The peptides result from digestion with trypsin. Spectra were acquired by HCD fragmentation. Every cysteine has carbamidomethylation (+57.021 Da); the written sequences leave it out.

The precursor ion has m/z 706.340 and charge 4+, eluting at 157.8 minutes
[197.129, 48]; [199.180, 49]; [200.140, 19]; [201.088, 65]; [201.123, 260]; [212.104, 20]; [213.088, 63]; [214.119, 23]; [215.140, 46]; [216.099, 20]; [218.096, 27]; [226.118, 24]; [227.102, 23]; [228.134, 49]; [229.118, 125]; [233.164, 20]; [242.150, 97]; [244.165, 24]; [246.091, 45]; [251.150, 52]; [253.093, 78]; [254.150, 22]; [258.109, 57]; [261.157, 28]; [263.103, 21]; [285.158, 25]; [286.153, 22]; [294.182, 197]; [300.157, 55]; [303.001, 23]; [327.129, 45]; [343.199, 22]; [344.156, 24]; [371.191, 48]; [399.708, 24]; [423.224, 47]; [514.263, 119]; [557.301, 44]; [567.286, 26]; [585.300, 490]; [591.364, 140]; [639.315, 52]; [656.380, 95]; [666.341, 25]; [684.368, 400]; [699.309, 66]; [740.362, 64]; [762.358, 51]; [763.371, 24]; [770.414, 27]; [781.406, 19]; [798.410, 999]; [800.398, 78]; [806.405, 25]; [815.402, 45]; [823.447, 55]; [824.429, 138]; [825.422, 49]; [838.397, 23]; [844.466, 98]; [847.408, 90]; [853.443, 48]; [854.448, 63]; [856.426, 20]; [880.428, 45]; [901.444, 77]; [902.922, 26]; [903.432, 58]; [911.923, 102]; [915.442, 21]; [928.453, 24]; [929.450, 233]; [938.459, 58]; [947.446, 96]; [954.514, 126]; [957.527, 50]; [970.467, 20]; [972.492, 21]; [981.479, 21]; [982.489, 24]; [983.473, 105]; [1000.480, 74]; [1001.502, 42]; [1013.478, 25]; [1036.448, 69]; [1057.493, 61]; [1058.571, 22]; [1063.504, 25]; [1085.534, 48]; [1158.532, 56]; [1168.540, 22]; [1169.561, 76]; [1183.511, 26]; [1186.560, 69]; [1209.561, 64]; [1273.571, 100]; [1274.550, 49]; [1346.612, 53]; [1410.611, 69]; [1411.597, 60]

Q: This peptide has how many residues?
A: Its length is 24 residues.

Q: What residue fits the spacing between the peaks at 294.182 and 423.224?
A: The two peaks differ by 129.042; this matches glutamate (E), residue mass 129.043.

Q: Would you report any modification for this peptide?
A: Yes, the peptide bears oxidation on M20.

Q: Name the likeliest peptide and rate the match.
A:
1) ERVEAVNMAEGIIHDTETKM(ox)EEFK (99%)

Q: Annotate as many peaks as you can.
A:
294.182  y2+
423.224  y3+
699.309  y5+
928.453  y7+
1057.493  y8+
1158.532  y9+
1273.571  y10+
1410.611  y11+
762.358  y12++
847.408  y14++
911.923  y15++
947.446  y16++
286.153  b2+
514.263  b4+
585.300  b5+
684.368  b6+
798.410  b7+
399.708  b7++
929.450  b8+
1000.480  b9+
1186.560  b11+
1209.561  y10-CH4SO+
838.397  y14-H2O++
902.922  y15-H2O++
903.432  y15-NH3++
938.459  y16-H2O++
567.286  b5-H2O+
982.489  b9-H2O+
983.473  b9-NH3+
1168.540  b11-H2O+
557.301  a5+
770.414  a7+
972.492  a9+
201.088  internal-EA
201.123  internal-VE-CO
214.119  internal-VN
218.096  internal-NM-CO
229.118  internal-VE
246.091  internal-NM
251.150  internal-IH
253.093  internal-HD
258.109  internal-AEG
285.158  internal-AVN
300.157  internal-VEA
371.191  internal-AEGI

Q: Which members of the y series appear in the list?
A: y2, y3, y5, y7, y8, y9, y10, y11, y12, y14, y15 and y16.